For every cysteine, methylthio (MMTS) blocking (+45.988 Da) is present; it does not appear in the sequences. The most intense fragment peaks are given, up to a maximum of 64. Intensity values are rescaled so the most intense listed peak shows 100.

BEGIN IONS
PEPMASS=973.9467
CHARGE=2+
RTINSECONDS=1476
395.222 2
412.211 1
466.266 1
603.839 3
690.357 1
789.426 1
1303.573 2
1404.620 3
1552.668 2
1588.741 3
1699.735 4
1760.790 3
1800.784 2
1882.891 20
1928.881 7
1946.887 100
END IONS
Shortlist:
#1 SVGDAIAHM(ox)DDVSHTFTK | 90%
PTMs: oxidation on M9 | Mass error: -2.6 ppm | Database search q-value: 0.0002 | Order not shown by the fragments: S1-V2, G3-D4, A5-I6, A7-T15
Fragment assignments: 1404.620 -> y12; 1552.668 -> b15; 1588.741 -> y14; 1699.735 -> b16; 1760.790 -> y16; 1800.784 -> b17; 1946.887 -> precursor

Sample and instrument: Sample: Acipenser baerii. Sample conditions: material: seminal plasma; treatment: LH-RH injection. The proteins had been digested by trypsin. MS used: Orbitrap Exploris 480.